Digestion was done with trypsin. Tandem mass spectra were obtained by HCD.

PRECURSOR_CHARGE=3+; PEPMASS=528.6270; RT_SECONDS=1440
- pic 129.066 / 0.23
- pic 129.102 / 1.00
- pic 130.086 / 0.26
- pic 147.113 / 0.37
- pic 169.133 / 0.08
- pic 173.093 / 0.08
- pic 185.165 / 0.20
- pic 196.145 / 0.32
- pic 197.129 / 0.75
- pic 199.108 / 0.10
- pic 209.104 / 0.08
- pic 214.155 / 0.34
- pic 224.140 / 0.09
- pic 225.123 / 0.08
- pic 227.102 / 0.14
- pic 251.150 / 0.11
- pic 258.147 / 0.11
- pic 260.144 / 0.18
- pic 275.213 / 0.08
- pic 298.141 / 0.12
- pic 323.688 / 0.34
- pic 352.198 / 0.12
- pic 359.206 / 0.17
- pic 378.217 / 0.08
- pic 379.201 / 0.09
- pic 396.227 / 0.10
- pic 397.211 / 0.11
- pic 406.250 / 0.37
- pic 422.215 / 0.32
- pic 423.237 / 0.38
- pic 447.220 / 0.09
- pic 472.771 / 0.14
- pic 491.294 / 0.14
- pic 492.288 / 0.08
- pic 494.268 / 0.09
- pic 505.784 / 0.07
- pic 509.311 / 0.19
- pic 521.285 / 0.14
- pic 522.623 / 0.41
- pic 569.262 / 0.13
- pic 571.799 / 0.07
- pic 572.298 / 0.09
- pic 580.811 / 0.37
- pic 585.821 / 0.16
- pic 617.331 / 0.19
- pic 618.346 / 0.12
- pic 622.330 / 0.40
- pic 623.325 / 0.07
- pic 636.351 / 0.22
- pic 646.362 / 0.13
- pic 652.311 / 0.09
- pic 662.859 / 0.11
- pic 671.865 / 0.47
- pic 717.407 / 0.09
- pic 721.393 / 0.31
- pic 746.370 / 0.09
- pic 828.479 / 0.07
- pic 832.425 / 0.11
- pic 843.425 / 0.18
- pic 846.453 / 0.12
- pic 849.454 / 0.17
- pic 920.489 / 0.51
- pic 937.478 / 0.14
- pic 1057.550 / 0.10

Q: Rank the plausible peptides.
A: QIATLHAQVTDMKK - confident, 99%

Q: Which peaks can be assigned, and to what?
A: 129.102 is y1-H2O; 130.086 is y1-NH3; 147.113 is y1; 173.093 is internal-AT; 209.104 is internal-HA; 214.155 is a2; 224.140 is b2-H2O; 225.123 is b2-NH3; 251.150 is internal-LH; 260.144 is internal-MK; 275.213 is y2; 323.688 is b6-H2O++; 352.198 is y6-H2O++; 359.206 is b7-H2O++; 396.227 is b4-H2O; 397.211 is b4-NH3; 406.250 is y3; 423.237 is b8-H2O++; 472.771 is b9-H2O++; 509.311 is b5-H2O; 521.285 is y4; 522.623 is parent-H2O+++; 580.811 is b11-H2O++; 585.821 is y10++; 622.330 is y5; 636.351 is y11++; 646.362 is b6-H2O; 662.859 is y12-H2O++; 671.865 is y12++; 717.407 is b7-H2O; 721.393 is y6; 832.425 is y7-NH3; 846.453 is b8-NH3; 849.454 is y7; 920.489 is y8; 1057.550 is y9

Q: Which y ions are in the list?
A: y1, y2, y3, y4, y5, y6, y7, y8, y9, y10, y11 and y12.

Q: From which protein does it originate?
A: Myosin-9 (Myh9, Q8VDD5), residues 1358 to 1371.

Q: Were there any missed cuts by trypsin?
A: Cleavage was missed after K13, for a total of 1.